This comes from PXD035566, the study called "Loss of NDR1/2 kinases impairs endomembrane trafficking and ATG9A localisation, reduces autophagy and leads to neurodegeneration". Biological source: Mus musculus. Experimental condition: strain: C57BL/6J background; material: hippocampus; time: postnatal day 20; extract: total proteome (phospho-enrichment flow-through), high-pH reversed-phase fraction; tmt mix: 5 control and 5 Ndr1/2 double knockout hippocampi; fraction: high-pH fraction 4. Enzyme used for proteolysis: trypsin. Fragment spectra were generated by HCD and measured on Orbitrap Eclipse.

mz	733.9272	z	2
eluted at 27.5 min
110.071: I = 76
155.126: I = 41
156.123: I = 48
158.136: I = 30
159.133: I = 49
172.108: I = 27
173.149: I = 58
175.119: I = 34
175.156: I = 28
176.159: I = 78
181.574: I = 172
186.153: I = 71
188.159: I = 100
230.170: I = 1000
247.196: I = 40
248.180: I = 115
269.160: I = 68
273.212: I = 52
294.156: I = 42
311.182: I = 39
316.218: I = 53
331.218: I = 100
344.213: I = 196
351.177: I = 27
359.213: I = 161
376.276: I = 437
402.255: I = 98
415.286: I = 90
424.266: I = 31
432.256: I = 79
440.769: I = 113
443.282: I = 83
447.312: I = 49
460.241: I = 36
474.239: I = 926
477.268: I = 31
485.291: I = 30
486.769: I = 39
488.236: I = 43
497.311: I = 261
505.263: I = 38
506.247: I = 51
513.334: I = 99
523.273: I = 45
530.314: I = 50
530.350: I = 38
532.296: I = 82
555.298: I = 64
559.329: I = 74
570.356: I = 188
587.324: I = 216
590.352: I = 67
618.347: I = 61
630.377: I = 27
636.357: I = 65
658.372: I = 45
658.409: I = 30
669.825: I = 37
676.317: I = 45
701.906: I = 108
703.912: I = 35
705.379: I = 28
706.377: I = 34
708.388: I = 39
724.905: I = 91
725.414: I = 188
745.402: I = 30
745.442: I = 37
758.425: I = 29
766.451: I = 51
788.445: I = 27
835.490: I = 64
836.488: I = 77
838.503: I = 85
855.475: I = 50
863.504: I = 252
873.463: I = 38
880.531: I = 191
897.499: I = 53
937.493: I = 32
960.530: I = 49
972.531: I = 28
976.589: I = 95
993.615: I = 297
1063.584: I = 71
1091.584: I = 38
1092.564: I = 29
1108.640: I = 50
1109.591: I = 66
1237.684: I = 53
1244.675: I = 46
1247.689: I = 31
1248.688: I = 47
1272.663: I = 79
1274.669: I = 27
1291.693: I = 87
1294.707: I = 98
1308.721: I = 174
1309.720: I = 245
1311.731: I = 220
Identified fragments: {"y1 +K(+229.16)": 376.276, "y2 +H": 513.334, "y3 +G": 570.356, "y6 +PGR": 880.531, "y6^2+": 440.769, "y7 +I": 993.615, "y7^2+": 497.311, "y8 +D": 1108.640, "b1 +(+229.16)-E": 359.213, "b2 +D": 474.239, "b3 +I": 587.324, "b6 +PGR": 897.499, "b8 +GH": 1091.584, "y5-NH3": 766.451, "y6-NH3": 863.504, "y6-NH3^2+": 432.256, "y7-NH3": 976.589, "b7-NH3": 937.493, "a1": 331.218, "a3": 559.329, "a8": 1063.584, "parent-NH3^2+": 725.414, "internal PGR": 311.182, "internal IPGR": 424.266, "internal PGRGH": 505.263, "imm H": 110.071, "cleaved tag": 230.170}
Best match: (+229.16)-EDIPGRGHK(+229.16), 99%
Modified residues: a TMT 6/10/11-plex tag on the N-terminus and a TMT 6/10/11-plex tag on K9
Elemental formula: C58[13C]8H109N17[15N]2O18
Monoisotopic mass: 1465.8407 Da
Precursor mass error: -0.6 ppm
Explained intensity: 53%
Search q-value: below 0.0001
Taxon: Mus musculus
Neutral mass: 1465.840 Da